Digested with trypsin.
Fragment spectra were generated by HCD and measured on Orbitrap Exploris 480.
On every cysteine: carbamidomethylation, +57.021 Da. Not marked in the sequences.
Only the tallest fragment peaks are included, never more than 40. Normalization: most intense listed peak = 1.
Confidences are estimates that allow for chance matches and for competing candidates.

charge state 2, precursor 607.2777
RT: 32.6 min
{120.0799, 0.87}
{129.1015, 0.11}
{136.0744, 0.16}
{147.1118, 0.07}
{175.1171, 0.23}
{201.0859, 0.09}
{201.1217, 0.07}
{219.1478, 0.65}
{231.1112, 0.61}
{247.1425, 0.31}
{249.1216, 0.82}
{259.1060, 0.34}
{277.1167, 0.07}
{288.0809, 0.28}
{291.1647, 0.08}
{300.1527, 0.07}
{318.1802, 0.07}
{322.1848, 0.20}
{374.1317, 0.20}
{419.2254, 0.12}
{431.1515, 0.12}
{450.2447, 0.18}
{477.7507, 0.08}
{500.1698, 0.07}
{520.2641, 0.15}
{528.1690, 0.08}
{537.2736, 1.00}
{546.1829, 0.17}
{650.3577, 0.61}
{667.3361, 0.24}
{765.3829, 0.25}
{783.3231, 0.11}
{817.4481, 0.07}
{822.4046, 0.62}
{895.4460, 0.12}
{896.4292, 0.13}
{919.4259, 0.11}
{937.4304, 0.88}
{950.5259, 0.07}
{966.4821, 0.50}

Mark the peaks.
y1 +R (175.1171), y2 +F (322.1848), y3 +Q (450.2447), y4 +S (537.2736), y5 +I (650.3577), y6 +D (765.3829), y7 +G (822.4046), y8 +D (937.4304), b2 +EF (277.1167), y8-H2O (919.4259), b2-H2O (259.1060), b3-H2O (374.1317), b4-H2O (431.1515), b5-H2O (546.1829), a2 (249.1216), int. IS (201.1217), int. DGD (288.0809), immonium F (120.0799)

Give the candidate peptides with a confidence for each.
EFDGDISQFR, confident, 99%

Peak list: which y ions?
y1, y2, y3, y4, y5, y6, y7 and y8.